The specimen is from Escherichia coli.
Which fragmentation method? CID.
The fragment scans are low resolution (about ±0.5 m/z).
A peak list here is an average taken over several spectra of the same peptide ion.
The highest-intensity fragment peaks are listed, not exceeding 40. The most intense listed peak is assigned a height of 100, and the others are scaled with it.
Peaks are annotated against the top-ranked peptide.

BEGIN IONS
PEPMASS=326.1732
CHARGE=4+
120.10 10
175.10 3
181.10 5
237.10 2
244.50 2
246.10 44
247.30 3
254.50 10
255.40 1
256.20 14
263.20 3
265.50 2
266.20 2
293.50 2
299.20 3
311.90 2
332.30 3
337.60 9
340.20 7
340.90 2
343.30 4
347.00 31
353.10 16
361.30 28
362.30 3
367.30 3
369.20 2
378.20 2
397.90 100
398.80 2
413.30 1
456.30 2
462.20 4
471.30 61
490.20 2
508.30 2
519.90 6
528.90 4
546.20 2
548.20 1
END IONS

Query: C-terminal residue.
Arginine [R].

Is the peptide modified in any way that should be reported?
No modifications to list.

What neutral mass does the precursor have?
Taking the proton mass 1.00728 off the m/z and then multiplying by 4 gives 1300.664 Da.

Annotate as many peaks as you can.
175.10	y1 +R
246.10	y2 +A
361.30	y3 +D
181.10	y3++
508.30	y4 +F
256.20	b4++
340.20	b6++ +PA
397.90	b7++ +D
471.30	b8++ +F
528.90	b9++ +D
353.10	b9+++
343.30	y3-H2O
519.90	b9-H2O++
254.50	y4++ or b2
120.10	Imm-F
362.30	y3 13C

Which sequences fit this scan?
RPTRPADFDAR
Reliability: confident, 99%
Alternatives: nothing close

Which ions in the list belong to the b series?
b4, b6, b7, b8 and b9.

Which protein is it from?
Glycine--tRNA ligase beta subunit (glyS, P00961), residues 553 to 563.

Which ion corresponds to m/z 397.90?
m/z 397.90 represents b7++, namely the first 7 residues (RPTRPAD), charge 2+.

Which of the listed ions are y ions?
y1, y2, y3 and y4.